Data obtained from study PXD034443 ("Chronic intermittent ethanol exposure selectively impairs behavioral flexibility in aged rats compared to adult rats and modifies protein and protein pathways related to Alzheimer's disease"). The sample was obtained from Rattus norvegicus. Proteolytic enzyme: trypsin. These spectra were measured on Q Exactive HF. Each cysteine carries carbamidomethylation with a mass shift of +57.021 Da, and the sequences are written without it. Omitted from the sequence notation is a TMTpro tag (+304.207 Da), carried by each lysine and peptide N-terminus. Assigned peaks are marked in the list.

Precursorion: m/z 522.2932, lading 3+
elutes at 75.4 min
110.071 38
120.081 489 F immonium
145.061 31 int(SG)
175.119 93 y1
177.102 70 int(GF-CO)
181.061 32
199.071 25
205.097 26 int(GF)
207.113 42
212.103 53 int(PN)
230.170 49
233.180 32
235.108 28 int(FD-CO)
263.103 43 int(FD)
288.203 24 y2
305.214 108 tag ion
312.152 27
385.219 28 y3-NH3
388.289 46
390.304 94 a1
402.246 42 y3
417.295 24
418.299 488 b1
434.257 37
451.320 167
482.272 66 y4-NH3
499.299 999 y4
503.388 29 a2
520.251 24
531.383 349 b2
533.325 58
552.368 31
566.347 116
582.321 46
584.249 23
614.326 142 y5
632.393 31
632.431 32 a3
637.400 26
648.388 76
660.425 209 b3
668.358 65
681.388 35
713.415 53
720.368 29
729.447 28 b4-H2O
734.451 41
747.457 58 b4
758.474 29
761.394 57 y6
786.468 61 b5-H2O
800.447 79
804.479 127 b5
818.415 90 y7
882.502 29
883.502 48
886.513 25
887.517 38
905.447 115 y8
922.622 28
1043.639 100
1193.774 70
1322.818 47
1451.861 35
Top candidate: LLESGFDPNIR, high
Molecular formula: C64[13C]7H114N16[15N]2O21; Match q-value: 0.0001